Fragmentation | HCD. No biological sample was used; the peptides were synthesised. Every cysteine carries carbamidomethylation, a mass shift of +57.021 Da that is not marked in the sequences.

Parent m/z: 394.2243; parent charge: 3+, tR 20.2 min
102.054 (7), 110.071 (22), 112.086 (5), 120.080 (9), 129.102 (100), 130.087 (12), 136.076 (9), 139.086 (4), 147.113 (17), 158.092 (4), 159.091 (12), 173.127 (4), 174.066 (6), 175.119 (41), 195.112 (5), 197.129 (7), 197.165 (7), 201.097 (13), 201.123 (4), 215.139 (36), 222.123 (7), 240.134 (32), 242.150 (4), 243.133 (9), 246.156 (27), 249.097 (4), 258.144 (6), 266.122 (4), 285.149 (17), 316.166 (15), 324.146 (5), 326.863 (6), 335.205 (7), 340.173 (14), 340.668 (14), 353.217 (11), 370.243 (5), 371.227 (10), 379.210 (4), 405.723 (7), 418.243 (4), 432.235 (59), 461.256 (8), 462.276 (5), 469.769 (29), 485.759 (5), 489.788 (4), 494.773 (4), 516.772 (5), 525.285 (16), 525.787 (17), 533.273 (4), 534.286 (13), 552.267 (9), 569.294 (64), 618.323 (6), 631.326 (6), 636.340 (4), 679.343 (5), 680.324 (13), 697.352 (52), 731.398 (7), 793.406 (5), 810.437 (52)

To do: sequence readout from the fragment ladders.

The 3+ precursor ion, m/z 394.2243, has neutral mass 1179.651 Da.

Stepping through the y ions from the C-terminus, beginning from water plus a proton (19.018):
y1 175.119: +156.101 = R
y2 246.156: +71.037 = A
y3 432.235: +186.079 = W
y4 569.294: +137.059 = H
y5 697.352: +128.058 = Q
y6 810.437: +113.085 = L/I
Step from the final y ion to the whole peptide (MH+): 370.22 = an open gap

b ions: N-terminus first, starting mass one proton (1.007):
b2 243.133: +242.126 = perhaps E + L/I, or K + N (order unknown)
b3 371.227: +128.094 = K

The steps fix [gap 242.126]KLQHWAR, where a mass stands for residues that they leave open. I and L are not distinguished.

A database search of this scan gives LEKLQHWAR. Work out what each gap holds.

LE accounts for the 242.126 gap (calc. 242.127).
Its calculated mass is 1179.651 Da, and the precursor gives 1179.651.

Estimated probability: 99%
Peak assignments:
- y1, 175.119
- y2, 246.156
- y3, 432.235
- y4, 569.294
- y4^2, 285.149
- y5, 697.352
- y6, 810.437
- y6^2, 405.723
- y7^2, 469.769
- y8^2, 534.286
- b2, 243.133
- b3, 371.227
- y1-17, 158.092
- y4-17, 552.267
- y5-17, 680.324
- y5-17^2, 340.668
- y6-17, 793.406
- y7-17^2, 461.256
- y8-18^2, 525.285
- b3-18, 353.217
- b8-18^2, 494.773
- a2, 215.139
- int EK-18, 240.134
- int LQ, 242.150
- int EK, 258.144
- int QH, 266.122
- int HW, 324.146
- int KLQ, 370.243
- int LQH, 379.210
- imm. E, 102.054
- imm. H, 110.071
- imm. R-17, 112.086
- imm. W, 159.091
- y8-18^2 iso1, 525.787